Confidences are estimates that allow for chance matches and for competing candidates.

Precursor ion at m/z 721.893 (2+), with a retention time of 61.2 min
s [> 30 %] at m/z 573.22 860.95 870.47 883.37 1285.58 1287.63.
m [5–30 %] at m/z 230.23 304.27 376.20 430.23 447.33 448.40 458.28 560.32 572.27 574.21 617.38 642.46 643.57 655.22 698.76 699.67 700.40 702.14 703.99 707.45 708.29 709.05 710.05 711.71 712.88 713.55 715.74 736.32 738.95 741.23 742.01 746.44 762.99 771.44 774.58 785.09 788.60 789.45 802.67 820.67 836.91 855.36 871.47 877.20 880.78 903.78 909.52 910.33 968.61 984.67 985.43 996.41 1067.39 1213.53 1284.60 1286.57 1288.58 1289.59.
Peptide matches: {"(tmt)-C(nem)DYFLAK(tmt)": "confident"}
Formula: C62[13C]8H105N11[15N]2O17S; Backbone bonds with an ion: 6 of 6; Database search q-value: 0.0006; Source protein: E3 ubiquitin-protein ligase TRIM32 (Trim32, Q8CH72); Protein positions: 240-246; Observed mass: 1441.771 Da; Order not shown by the fragments: none
Fragment annotation: 376.20: y1, 447.33: y2, 448.40: y2 M+1, 458.28: b1, 560.32: y3, 573.22: b2, 574.21: b2 M+1, 707.45: y4, 712.88: precursor-18^2+, 736.32: b3, 855.36: a4, 870.47: y5, 871.47: y5 M+1, 883.37: b4, 985.43: y6, 996.41: b5, 1067.39: b6

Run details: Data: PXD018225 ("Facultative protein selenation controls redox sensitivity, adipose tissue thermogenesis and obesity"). Sample from Mus musculus. Proteins were cut into peptides with trypsin. Which instrument and fragmentation? LTQ Orbitrap Velos and CID. Low-resolution MS/MS; allow 0.5 m/z on fragment masses.